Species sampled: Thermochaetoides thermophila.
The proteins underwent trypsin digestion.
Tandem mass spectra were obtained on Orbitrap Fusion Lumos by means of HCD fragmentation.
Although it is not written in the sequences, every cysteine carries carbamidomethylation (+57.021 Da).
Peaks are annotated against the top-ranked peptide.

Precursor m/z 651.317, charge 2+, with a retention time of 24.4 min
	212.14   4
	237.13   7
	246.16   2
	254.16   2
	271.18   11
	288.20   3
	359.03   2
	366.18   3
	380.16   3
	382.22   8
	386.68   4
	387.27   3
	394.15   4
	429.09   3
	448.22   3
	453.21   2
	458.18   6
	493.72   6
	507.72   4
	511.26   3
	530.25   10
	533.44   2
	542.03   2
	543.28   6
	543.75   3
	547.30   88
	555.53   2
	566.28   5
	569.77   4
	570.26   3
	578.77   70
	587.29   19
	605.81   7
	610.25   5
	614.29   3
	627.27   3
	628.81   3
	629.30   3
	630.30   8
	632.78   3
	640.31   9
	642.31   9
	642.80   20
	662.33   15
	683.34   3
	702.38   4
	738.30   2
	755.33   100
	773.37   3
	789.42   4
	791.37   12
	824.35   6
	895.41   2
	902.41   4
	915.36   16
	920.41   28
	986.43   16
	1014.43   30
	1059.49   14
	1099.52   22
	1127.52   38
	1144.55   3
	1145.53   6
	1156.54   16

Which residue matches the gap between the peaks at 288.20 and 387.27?
A difference of 99.07 is observed; it matches valine (V), residue mass 99.07.

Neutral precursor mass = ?
M = (m/z − 1.00728) × 2 = 1300.619 Da.

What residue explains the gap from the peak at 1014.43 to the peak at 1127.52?
The observed gap, 113.09, agrees with the residue mass of leucine or isoleucine (L/I), 113.08.

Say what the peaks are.
288.20 (y2 +LR), 387.27 (y3 +V), 547.30 (y4 +C), 662.33 (y5 +D), 791.37 (y6 +E), 920.41 (y7 +E), 587.29 (y9 2+ +PR), 382.22 (b4), 511.26 (b5 +E), 640.31 (b6 +E), 755.33 (b7 +D), 915.36 (b8 +C), 458.18 (b8 2+), 1014.43 (b9 +V), 507.72 (b9 2+), 1127.52 (b10 +L), 271.18 (y2-NH3), 902.41 (y7-H2O), 1059.49 (y8-NH3), 530.25 (y8-NH3 2+), 1156.54 (y9-NH3), 578.77 (y9-NH3 2+), 614.29 (y10-NH3 2+), 738.30 (b7-NH3), 986.43 (a9), 1099.52 (a10), 642.31 (parent-H2O 2+), 642.80 (parent-NH3 2+), 254.16 (internal PR), 627.27 (internal PREED)

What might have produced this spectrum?
#1 GAPREEDCVLR, firm, 99%

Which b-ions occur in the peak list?
b4, b5, b6, b7, b8, b9 and b10.

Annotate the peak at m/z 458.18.
m/z 458.18, ion b8 2+, the first 8 residues (GAPREEDC), charge 2+.

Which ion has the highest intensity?
m/z 755.33 is labelled b7, which refers to the first 7 residues (GAPREED), charge 1+.